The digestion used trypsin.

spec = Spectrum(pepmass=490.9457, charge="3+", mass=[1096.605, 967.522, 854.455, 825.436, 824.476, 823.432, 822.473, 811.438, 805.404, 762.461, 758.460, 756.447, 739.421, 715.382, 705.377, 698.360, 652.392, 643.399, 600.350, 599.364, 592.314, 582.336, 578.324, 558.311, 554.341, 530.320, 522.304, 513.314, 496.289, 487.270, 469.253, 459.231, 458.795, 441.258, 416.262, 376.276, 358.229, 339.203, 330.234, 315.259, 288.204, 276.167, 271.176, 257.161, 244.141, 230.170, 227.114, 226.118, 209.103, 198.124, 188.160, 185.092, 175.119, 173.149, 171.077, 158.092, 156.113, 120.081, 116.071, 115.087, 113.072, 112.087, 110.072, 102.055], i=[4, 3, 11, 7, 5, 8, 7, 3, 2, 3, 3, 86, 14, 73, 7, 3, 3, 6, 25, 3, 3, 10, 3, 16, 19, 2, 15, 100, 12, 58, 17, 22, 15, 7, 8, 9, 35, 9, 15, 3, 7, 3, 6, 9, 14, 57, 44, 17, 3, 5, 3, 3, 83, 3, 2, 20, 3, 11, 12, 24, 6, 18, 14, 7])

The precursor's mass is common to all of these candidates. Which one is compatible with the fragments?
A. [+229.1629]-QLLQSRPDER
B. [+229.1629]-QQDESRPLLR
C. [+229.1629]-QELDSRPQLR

[+229.1629]-QELDSRPQLR (C). Matched b and y ions by option: 2 for A, 4 for B and 11 for C.

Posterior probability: 99%
Marked peaks:
mz,ion
102.055,immonium E
112.087,immonium R-NH3
158.092,y1-NH3
175.119,y1
198.124,int PQ-CO
226.118,int PQ
230.170,tag ion
244.141,int SR
257.161,y4^2
271.176,y2-NH3
288.204,y2
330.234,a1
339.203,int PQL
358.229,b1
416.262,y3
469.253,int SRPQ
487.270,b2
496.289,y4-NH3
513.314,y4
592.314,b8^2
600.350,b3
652.392,y5-NH3
698.360,b4-NH3
715.382,b4
739.421,y6-NH3
756.447,y6
854.455,y7-NH3